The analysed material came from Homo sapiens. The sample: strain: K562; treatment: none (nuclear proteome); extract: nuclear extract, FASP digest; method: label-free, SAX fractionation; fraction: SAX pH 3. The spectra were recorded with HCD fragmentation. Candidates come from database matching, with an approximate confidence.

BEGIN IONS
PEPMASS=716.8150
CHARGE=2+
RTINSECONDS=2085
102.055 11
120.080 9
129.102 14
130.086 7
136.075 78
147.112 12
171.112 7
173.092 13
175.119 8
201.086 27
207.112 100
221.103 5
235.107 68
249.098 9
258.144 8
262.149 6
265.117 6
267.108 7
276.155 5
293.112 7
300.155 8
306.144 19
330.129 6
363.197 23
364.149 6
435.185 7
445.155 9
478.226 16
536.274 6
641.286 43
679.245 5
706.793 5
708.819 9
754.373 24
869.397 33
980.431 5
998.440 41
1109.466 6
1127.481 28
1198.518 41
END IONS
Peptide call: AYAEEDIYDTSR - confident, 99%
Molecular formula: C61H89N15O25
Matched intensity: 83%
Bonds covered: 10 of 11
Precursor neutral mass: 1431.615 Da
Order not fixed by the main ion series: A1-Y2
Assignments: a2 = 207.11, immonium Y = 136.08, b2 = 235.11, y5 = 641.29, y10 = 1198.52, y8 = 998.44, y7 = 869.40, y9 = 1127.48, int. AE = 201.09, y6 = 754.37, y3 = 363.20, b3 = 306.14, y4 = 478.23, int. AE-CO = 173.09, immonium E = 102.06, int. AEED = 445.16, y1 = 175.12, b4 = 435.19, y9-H2O = 1109.47, int. YAE = 364.15, y2 = 262.15, int. AEE = 330.13, y8-H2O = 980.43